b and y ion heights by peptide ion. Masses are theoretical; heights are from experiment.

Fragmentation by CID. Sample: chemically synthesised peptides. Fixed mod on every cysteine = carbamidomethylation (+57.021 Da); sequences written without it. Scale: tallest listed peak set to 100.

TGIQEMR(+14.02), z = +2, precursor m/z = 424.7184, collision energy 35
```text
> (159.076,5) [b2]
> (189.135,10) [y1]
> (272.160,22) [b3]
> (289.142,6) [y4(2+)]
> (320.175,19) [y2]
> (345.684,49) [y5(2+)]
> (374.195,3) [y6(2+)]
> (400.219,12) [b4]
> (449.218,37) [y3]
> (529.262,7) [b5]
> (577.276,100) [y4]
> (660.302,11) [b6]
> (690.360,12) [y5]
> (747.382,6) [y6]
```

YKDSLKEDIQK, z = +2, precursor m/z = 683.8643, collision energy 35
```text
> (275.171,9) [y2]
> (292.166,17) [b2]
> (388.255,34) [y3]
> (407.193,19) [b3]
> (437.256,1) [y7(2+)]
> (480.772,3) [y8(2+)]
> (490.240,2) [b8(2+)]
> (494.225,6) [b4]
> (503.282,21) [y4]
> (538.285,19) [y9(2+)]
> (546.782,1) [b9(2+)]
> (602.333,30) [y10(2+)]
> (607.309,27) [b5]
> (610.812,26) [b10(2+)]
> (632.325,36) [y5]
> (735.404,13) [b6]
> (760.420,45) [y6]
> (864.446,10) [b7]
> (873.504,16) [y7]
> (960.536,42) [y8]
> (979.473,69) [b8]
> (1075.563,100) [y9]
> (1092.557,31) [b9]
> (1203.658,4) [y10]
> (1220.616,32) [b10]
```

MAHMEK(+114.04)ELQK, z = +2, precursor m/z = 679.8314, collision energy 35
```text
> (275.171,2) [y2]
> (340.144,11) [b3]
> (388.255,5) [y3]
> (471.184,4) [b4]
> (510.263,1) [y7(2+)]
> (517.298,5) [y4]
> (542.749,2) [b8(2+)]
> (578.793,100) [y8(2+)]
> (600.227,7) [b5]
> (606.779,5) [b9(2+)]
> (614.311,9) [y9(2+)]
> (759.436,9) [y5]
> (842.365,4) [b6]
> (888.479,16) [y6]
> (971.407,5) [b7]
> (1019.519,21) [y7]
> (1084.491,7) [b8]
> (1156.578,1) [y8]
> (1212.550,7) [b9]
```

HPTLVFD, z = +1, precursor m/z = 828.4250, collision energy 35
```text
> (235.119,37) [b2]
> (281.113,16) [y2]
> (336.167,4) [b3]
> (380.182,22) [y3]
> (449.251,14) [b4]
> (493.266,2) [y4]
> (548.319,90) [b5]
> (594.313,86) [y5]
> (691.366,100) [y6]
> (695.388,79) [b6]
```

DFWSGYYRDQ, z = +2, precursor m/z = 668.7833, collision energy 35
```text
> (262.103,10) [y2]
> (263.103,13) [b2]
> (401.180,2) [y6(2+)]
> (418.204,32) [y3]
> (449.182,29) [b3]
> (536.214,32) [b4]
> (537.736,100) [y8(2+)]
> (538.235,27) [b8(2+)]
> (581.268,75) [y4]
> (593.235,9) [b5]
> (595.749,38) [b9(2+)]
> (611.270,3) [y9(2+)]
> (744.331,25) [y5]
> (756.299,33) [b6]
> (801.353,59) [y6]
> (888.385,72) [y7]
> (919.362,16) [b7]
> (1074.464,18) [y8]
> (1075.463,27) [b8]
> (1190.490,13) [b9]
```

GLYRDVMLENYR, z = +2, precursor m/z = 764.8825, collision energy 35
```text
> (334.176,2) [b3]
> (338.182,9) [y2]
> (418.210,13) [b7(2+)]
> (452.225,70) [y3]
> (462.734,3) [y7(2+)]
> (474.752,2) [b8(2+)]
> (490.277,23) [b4]
> (520.247,3) [y8(2+)]
> (539.273,2) [b9(2+)]
> (581.268,30) [y4]
> (596.295,4) [b10(2+)]
> (598.298,11) [y9(2+)]
> (605.304,69) [b5]
> (677.827,12) [b11(2+)]
> (679.830,11) [y10(2+)]
> (694.352,40) [y5]
> (704.373,20) [b6]
> (736.372,13) [y11(2+)]
> (825.392,64) [y6]
> (835.413,32) [b7]
> (924.461,100) [y7]
> (948.497,48) [b8]
> (1039.488,78) [y8]
> (1077.540,95) [b9]
> (1191.583,34) [b10]
> (1195.589,2) [y9]
> (1354.646,23) [b11]
```

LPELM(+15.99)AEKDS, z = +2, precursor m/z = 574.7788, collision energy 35
```text
> (211.144,3) [b2]
> (221.077,4) [y2]
> (340.187,12) [b3]
> (348.647,2) [y6(2+)]
> (349.172,9) [y3]
> (405.189,2) [y7(2+)]
> (453.271,5) [b4]
> (464.744,2) [b8(2+)]
> (469.710,3) [y8(2+)]
> (478.214,5) [y4]
> (518.237,100) [y9(2+)]
> (522.258,68) [b9(2+)]
> (549.251,13) [y5]
> (600.306,6) [b5]
> (671.343,7) [b6]
> (696.287,16) [y6]
> (800.386,18) [b7]
> (809.371,17) [y7]
> (928.481,11) [b8]
> (938.414,15) [y8]
> (1035.466,7) [y9]
> (1043.508,1) [b9]
```

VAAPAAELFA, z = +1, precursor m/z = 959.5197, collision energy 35
```text
> (481.277,3) [b6]
> (610.320,8) [b7]
> (718.377,31) [y7]
> (723.404,42) [b8]
> (789.414,17) [y8]
> (870.472,100) [b9]
```

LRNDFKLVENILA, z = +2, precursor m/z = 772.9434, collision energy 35
```text
> (270.192,3) [b2]
> (384.235,2) [b3]
> (387.716,2) [b6(2+)]
> (430.266,2) [y4]
> (444.259,6) [b7(2+)]
> (493.793,7) [b8(2+)]
> (499.262,55) [b4]
> (523.816,1) [y9(2+)]
> (558.314,13) [b9(2+)]
> (559.309,6) [y5]
> (581.329,2) [y10(2+)]
> (615.336,43) [b10(2+)]
> (638.351,7) [y11(2+)]
> (646.331,36) [b5]
> (658.377,41) [y6]
> (671.878,100) [b11(2+)]
> (716.401,5) [y12(2+)]
> (728.420,94) [b12(2+)]
> (774.426,2) [b6]
> (887.510,34) [b7]
> (899.556,5) [y8]
> (986.578,51) [b8]
> (1046.625,26) [y9]
> (1115.621,26) [b9]
> (1229.664,6) [b10]
> (1275.694,50) [y11]
> (1342.748,2) [b11]
```

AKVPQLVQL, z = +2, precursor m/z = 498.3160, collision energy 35
```text
> (200.139,32) [b2]
> (260.160,33) [y2]
> (299.208,33) [b3]
> (359.229,16) [y3]
> (368.739,9) [b7(2+)]
> (396.261,5) [b4]
> (432.769,89) [b8(2+)]
> (462.797,5) [y8(2+)]
> (472.313,16) [y4]
> (524.319,18) [b5]
> (600.372,8) [y5]
> (637.403,30) [b6]
> (697.424,89) [y6]
> (736.472,100) [b7]
> (796.493,56) [y7]
> (864.530,29) [b8]
```

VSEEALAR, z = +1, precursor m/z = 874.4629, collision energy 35
```text
> (316.150,2) [b3]
> (359.240,2) [y3]
> (430.277,69) [y4]
> (445.193,5) [b4]
> (516.230,14) [b5]
> (559.320,100) [y5]
> (629.314,13) [b6]
> (688.362,7) [y6]
> (700.351,12) [b7]
> (775.394,9) [y7]
```